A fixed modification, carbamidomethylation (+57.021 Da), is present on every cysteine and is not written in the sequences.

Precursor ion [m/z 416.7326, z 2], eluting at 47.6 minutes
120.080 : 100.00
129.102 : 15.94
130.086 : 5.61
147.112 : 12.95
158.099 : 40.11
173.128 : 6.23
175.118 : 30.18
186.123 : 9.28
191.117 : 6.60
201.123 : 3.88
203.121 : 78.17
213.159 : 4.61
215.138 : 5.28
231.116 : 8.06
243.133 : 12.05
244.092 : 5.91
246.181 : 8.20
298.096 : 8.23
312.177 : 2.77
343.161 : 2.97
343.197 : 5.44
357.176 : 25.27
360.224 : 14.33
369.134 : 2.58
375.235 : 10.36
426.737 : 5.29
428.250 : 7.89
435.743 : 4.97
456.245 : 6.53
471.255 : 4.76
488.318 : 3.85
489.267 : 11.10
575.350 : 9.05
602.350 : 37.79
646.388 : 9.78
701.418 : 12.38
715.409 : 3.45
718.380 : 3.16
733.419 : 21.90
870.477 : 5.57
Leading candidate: MVLENVK, almost certain
Modifications: none
Monoisotopic mass: 831.4524 Da
Mass error: -2.1 ppm
Share of listed intensity explained: 44%
Bond coverage: 6 of 6
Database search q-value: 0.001
Taxon: Homo sapiens
Specificity: one end was not made by the enzyme
Order not fixed by the main ion series: none
Annotated peaks:
  129.102 y1-H2O
  130.086 y1-NH3
  147.112 y1
  203.121 a2
  231.116 b2
  246.181 y2
  343.161 internal ENV
  343.197 y3-NH3
  357.176 internal LEN
  360.224 y3
  456.245 internal VLEN
  471.255 y4-H2O
  489.267 y4
  602.350 y5
  701.418 y6

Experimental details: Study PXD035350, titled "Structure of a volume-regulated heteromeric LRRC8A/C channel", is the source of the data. Species in the dataset: Homo sapiens and Mus musculus. Proteins were subjected to digestion with trypsin. The instrument in this experiment was Orbitrap Exploris 480.